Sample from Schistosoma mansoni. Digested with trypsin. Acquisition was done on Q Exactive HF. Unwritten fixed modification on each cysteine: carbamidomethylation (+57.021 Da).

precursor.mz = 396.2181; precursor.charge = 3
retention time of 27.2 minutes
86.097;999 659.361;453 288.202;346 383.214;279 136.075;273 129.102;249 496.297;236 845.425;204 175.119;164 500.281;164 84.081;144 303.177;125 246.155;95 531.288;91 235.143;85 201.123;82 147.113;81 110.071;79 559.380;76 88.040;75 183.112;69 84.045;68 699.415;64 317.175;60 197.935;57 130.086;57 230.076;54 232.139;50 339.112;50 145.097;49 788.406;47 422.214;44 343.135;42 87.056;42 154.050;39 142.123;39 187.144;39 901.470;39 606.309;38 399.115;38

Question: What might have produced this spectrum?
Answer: LTASDAKPDIR (confident, 99%)

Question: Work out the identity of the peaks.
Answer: K-NH3 immonium = 84.08, L/I immonium = 86.10, D immonium = 88.04, y1 = 175.12, a2 = 187.14, y2 = 288.20, y4 = 500.28, y6 = 699.42, y8 = 901.47
Likely co-fragmented peptide: LDNGEYIHAR, 3+, precursor 396.53. Ions: y2 = 246.16, y3 = 383.21, y4 = 496.30, y5 = 659.36, y6 = 788.41, y7 = 845.43